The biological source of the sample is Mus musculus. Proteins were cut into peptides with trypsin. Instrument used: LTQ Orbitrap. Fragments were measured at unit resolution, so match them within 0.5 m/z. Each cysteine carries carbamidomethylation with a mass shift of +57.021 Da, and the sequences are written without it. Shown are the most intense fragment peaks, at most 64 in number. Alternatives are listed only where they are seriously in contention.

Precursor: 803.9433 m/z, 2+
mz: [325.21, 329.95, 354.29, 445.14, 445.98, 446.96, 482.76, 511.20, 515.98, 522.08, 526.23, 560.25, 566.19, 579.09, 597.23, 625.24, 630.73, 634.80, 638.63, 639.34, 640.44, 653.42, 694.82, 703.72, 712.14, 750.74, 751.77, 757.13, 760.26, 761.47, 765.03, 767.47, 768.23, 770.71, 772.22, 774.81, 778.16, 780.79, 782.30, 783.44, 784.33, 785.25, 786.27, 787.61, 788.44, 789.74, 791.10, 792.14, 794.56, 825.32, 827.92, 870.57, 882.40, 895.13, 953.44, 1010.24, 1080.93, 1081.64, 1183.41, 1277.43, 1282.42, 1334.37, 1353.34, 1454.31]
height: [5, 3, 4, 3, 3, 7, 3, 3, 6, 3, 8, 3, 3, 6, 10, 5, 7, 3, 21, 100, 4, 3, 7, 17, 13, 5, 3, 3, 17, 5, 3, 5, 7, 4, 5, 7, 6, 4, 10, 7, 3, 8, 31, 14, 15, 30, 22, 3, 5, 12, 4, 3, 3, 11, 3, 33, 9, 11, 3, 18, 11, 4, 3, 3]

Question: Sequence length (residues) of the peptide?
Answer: Residue count: 16.

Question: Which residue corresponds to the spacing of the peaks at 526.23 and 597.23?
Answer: The observed gap, 71.00, agrees with the residue mass of alanine (A), 71.04.

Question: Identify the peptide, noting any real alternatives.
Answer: SLEPVAGQLSNSVATK[Label:13C(6)]
Certainty: 0.99

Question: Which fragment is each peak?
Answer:
y3 325.21
b3 329.95
y5 511.20
b5 526.23
b6-H2O 579.09
b6 597.23
y6 625.24
y13++ 639.34
y14++ 703.72
y7 712.14
y15++ 760.26
b8 782.30
y8 825.32
b9 895.13
y9 953.44
y10 1010.24
y11 1081.64
b12 1183.41
y13 1277.43
b13 1282.42
b14 1353.34

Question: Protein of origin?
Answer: Enhancer of mRNA-decapping protein 4 (Edc4, Q3UJB9), residues 1063 to 1078.